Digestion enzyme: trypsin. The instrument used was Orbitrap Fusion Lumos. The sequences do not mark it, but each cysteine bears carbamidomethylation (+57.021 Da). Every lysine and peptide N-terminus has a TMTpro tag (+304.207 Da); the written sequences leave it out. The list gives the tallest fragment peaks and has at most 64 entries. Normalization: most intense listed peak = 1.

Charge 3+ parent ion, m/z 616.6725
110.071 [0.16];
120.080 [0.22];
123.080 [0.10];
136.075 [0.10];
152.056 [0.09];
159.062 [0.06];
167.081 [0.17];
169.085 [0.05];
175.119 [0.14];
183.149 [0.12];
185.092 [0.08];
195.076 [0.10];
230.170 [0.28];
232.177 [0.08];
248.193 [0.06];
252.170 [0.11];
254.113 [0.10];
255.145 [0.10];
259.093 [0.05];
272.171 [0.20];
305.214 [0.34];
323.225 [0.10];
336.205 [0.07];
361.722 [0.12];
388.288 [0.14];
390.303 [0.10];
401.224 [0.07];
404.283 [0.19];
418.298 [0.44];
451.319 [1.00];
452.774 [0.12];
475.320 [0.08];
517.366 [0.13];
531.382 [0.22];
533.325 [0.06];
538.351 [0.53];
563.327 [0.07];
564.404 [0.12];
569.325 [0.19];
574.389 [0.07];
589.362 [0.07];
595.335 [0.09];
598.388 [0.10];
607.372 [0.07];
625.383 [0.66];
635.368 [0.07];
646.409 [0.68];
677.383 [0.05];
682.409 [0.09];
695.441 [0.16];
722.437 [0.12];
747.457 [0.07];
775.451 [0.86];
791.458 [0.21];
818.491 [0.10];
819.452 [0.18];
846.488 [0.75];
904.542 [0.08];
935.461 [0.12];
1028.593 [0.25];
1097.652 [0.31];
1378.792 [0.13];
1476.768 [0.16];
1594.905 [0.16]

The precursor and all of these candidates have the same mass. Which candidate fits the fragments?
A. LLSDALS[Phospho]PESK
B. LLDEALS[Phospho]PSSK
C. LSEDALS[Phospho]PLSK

B, that is, LLDEALS[Phospho]PSSK. b and y ions matched to peaks: 4 for A, 10 for B and 3 for C.

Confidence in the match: 99%
Fragment ions:
451.319: y1
538.351: y2
625.383: y3
722.437: y4
361.722: y4++
418.298: b1
531.382: b2
646.409: b3
775.451: b4
846.488: b5
607.372: y3-H2O
791.458: y5-H3PO4
904.542: y6-H3PO4
452.774: y6-H3PO4++
1028.593: b7-H3PO4
390.303: a1
747.457: a4
818.491: a5
167.081: internal PS-H2O
185.092: internal PS
305.214: cleaved tag